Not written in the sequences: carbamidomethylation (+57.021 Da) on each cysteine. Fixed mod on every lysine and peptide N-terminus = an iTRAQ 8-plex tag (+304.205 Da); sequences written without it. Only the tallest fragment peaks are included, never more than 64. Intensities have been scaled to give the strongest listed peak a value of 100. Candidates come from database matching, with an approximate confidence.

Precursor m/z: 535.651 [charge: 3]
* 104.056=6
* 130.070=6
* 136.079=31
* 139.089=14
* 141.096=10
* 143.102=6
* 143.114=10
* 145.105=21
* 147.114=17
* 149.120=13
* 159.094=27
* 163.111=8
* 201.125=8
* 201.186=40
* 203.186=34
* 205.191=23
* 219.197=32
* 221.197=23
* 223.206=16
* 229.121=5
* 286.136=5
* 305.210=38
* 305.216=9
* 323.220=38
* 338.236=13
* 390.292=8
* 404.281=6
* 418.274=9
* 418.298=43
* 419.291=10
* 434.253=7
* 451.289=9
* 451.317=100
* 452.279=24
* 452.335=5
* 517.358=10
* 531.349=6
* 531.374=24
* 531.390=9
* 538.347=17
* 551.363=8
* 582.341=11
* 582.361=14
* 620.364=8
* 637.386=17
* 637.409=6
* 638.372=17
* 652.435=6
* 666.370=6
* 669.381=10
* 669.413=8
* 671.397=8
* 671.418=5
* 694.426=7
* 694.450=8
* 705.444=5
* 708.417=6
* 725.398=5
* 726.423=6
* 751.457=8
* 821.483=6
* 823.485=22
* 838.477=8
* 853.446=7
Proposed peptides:
- ILYELSMK (0.99)
Formula: C60[13C]14H125N15[15N]2O19S | Explained intensity: 30% | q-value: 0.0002 | Protein's organism: Felis catus
Ions assigned:
- 451.317: y1
- 418.298: b1
- 305.210: intact tag
- 136.079: Y immonium
- 531.374: b2
- 823.485: b4
- 582.361: y2
- 669.381: y3
- 694.450: b3

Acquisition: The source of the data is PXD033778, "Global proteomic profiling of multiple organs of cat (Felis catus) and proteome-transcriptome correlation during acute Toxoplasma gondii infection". The sample material stems from Felis catus. Proteolysis: trypsin. For these measurements the instrument was TripleTOF 5600.